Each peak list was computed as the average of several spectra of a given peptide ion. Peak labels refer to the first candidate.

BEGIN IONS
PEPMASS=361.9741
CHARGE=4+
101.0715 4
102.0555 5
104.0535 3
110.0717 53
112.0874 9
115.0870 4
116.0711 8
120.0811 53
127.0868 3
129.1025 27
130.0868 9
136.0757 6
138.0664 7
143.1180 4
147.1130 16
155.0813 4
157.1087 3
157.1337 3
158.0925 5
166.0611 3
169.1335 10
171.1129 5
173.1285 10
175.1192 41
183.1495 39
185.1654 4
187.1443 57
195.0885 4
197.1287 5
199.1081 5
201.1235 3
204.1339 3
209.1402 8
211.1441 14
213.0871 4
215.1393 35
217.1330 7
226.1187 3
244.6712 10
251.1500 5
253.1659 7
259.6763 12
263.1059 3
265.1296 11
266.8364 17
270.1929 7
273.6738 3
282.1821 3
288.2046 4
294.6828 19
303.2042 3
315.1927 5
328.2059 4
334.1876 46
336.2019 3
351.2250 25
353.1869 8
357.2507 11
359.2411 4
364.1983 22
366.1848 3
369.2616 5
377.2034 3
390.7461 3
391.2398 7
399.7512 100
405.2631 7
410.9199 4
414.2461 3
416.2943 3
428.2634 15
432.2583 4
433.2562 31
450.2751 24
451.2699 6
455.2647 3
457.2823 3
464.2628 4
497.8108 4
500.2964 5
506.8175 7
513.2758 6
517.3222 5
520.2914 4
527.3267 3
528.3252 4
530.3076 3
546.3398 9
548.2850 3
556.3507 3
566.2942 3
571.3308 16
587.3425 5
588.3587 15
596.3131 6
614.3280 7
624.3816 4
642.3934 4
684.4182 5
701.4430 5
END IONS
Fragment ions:
175.1192,y1 +R
517.3222,y4 +SVR
588.3587,y5 +A
294.6828,y5++
701.4430,y6 +I
351.2250,y6++
399.7512,y7++ +P
266.8364,y7+++
450.2751,y8++ +T
506.8175,y9++ +L
556.3507,y10++ +V
197.1287,b2 +PV
334.1876,b3 +H
433.2562,b4 +V
217.1330,b4++
546.3398,b5 +L
273.6738,b5++
157.1087,y1-H2O
158.0925,y1-NH3
500.2964,y4-NH3
571.3308,y5-NH3
684.4182,y6-NH3
390.7461,y7-H2O++
391.2398,y7-NH3++
497.8108,y9-H2O++
528.3252,b5-H2O
315.1927,b6-H2O++
169.1335,a2
405.2631,a4
171.1129,internal TP-CO
183.1495,internal PI-CO
187.1443,internal LT-CO
199.1081,internal TP
211.1441,internal PI
215.1393,internal LT
282.1821,internal PIA
336.2019,internal VHV
414.2461,internal ASVR
451.2699,internal HVLT
624.3816,internal PIASVR
110.0717,imm(H)
112.0874,imm(R-NH3)
Candidate sequences: {"PVHVLTPIASVRR": 0.99}
Chemical formula: C65H113N21O16
Calculated monoisotopic mass: 1443.8674 Da
Protein match: NADP-dependent malic enzyme (maeB, P76558)

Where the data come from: Sample from Escherichia coli. The peptide ions were fragmented by HCD.